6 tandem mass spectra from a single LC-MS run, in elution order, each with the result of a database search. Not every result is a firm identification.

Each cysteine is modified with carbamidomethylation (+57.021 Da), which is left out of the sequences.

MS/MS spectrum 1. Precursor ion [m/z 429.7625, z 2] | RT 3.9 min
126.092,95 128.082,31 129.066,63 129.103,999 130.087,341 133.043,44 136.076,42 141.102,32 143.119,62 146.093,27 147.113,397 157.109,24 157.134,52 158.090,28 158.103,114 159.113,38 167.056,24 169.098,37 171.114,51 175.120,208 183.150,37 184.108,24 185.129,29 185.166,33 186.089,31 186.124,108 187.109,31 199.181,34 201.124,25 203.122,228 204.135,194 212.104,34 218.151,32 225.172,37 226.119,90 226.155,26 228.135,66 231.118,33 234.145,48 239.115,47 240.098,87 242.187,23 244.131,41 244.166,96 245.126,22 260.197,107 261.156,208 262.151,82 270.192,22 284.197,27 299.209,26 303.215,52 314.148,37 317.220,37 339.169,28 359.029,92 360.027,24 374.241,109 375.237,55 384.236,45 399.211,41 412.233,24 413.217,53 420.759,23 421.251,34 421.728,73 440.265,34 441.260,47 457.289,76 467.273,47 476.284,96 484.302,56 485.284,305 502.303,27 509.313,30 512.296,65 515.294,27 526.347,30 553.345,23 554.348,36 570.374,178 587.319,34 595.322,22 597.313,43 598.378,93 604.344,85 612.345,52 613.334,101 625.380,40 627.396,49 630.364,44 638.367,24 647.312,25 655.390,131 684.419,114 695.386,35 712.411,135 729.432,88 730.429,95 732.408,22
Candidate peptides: {"KLNKNGGK": "60%", "NITRLGGK": "20%"}
The fragments do not clearly separate these candidates.
Identified fragments (top candidate): y1 at 147.113, y2 at 204.135, y3 at 261.156, y7 at 730.429, b2 at 242.187, b6 at 655.390, b7 at 712.411, y1-H2O at 129.103, y1-NH3 at 130.087, y2-H2O at 186.124, y2-NH3 at 187.109, y3-NH3 at 244.131, b6-NH3 at 638.367, b7-NH3 at 695.386, a6 at 627.396, a7 at 684.419, precursor-H2O++ at 420.759, precursor-NH3++ at 421.251

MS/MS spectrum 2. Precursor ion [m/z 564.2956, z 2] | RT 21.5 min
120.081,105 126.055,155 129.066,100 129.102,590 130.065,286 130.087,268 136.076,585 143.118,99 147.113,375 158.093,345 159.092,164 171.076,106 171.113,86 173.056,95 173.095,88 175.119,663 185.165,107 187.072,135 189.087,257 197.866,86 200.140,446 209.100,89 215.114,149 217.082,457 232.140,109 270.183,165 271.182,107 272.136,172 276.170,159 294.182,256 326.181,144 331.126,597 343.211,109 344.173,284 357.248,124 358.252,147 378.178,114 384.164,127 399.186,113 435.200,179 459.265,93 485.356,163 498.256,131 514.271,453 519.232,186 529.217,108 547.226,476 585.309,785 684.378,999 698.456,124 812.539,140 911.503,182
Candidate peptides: {"SENIVAGNPAR": "95%"}
Theoretical neutral mass: 1126.5731 Da
Precursor error: +3.2 ppm
Identified fragments: y1 at 175.119, y3 at 343.211, y5 at 514.271, y6 at 585.309, y7 at 684.378, y9 at 911.503, b2 at 217.082, b3 at 331.126, y1-NH3 at 158.093, y3-NH3 at 326.181, a2 at 189.087

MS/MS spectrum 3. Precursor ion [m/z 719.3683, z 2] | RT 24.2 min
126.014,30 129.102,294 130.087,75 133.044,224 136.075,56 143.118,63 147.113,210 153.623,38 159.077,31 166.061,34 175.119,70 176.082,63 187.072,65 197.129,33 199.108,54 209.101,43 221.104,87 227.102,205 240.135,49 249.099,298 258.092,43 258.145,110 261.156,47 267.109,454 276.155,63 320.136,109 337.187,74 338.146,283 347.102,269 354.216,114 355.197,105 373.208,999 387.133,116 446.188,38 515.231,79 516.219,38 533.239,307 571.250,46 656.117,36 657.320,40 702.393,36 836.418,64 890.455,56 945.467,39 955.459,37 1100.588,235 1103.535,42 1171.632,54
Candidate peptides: {"EHAPITSEQLANK": "80%"}
Identified fragments: y1 at 147.113, y2 at 261.156, y8 at 890.455, y10 at 1100.588, y11 at 1171.632, b2 at 267.109, b3 at 338.146, y1-H2O at 129.102, y1-NH3 at 130.087, b2-H2O at 249.099, b3-H2O at 320.136, internal TSEQ at 446.188

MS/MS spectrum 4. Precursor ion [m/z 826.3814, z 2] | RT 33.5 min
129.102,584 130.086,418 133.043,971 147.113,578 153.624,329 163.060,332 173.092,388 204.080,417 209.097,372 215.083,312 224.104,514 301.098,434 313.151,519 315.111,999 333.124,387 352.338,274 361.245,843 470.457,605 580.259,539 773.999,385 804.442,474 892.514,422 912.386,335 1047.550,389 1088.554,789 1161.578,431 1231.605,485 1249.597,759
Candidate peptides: {"ATCASNNESNEITLK": "95%"}
Theoretical neutral mass: 1650.7519 Da
Precursor error: -2.2 ppm
Identified fragments: y1 at 147.113, y3 at 361.245, y7 at 804.442, y10 at 1161.578, b2 at 173.092, b3 at 333.124, y1-H2O at 129.102, y1-NH3 at 130.086, b3-H2O at 315.111, C(cam) immonium at 133.043

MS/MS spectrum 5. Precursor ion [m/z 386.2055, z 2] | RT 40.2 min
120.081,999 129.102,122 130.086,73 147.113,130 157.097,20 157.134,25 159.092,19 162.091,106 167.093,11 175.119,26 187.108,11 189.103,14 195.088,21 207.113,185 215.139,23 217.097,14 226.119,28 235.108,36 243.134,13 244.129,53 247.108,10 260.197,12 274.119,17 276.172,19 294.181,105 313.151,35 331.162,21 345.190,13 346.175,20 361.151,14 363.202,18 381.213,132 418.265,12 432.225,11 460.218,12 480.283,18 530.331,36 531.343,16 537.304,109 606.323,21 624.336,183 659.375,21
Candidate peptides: {"FSGVSFK": "98%"}
Theoretical neutral mass: 770.3963 Da
Precursor error: +0.2 ppm
Identified fragments: y1 at 147.113, y2 at 294.181, y3 at 381.213, y4 at 480.283, y5 at 537.304, y6 at 624.336, b2 at 235.108, y1-H2O at 129.102, y1-NH3 at 130.086, y2-H2O at 276.172, y3-H2O at 363.202, y6-H2O at 606.323, b2-H2O at 217.097, b3-H2O at 274.119, b5-H2O at 460.218, a2 at 207.113, internal GV at 157.097, internal VS at 187.108, internal SGV-H2O at 226.119, internal SGV at 244.129, internal SGVS at 331.162, F immonium at 120.081

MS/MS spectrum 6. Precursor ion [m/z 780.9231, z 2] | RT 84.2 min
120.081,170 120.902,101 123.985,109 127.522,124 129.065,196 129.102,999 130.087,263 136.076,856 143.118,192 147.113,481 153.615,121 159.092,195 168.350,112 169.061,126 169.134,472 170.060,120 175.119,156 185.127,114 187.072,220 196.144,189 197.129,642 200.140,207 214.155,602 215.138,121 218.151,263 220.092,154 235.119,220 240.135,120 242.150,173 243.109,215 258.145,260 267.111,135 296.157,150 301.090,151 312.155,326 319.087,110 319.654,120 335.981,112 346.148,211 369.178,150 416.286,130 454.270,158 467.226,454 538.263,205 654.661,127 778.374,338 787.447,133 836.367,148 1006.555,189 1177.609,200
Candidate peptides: unidentified

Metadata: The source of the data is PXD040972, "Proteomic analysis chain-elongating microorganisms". The sample: organism: Clostridium kluyveri-dominated enrichment culture; material: cell pellet; medium: mineral medium. The proteins had been digested by trypsin. The fragmentation method was HCD, and the measurements were made on Q Exactive.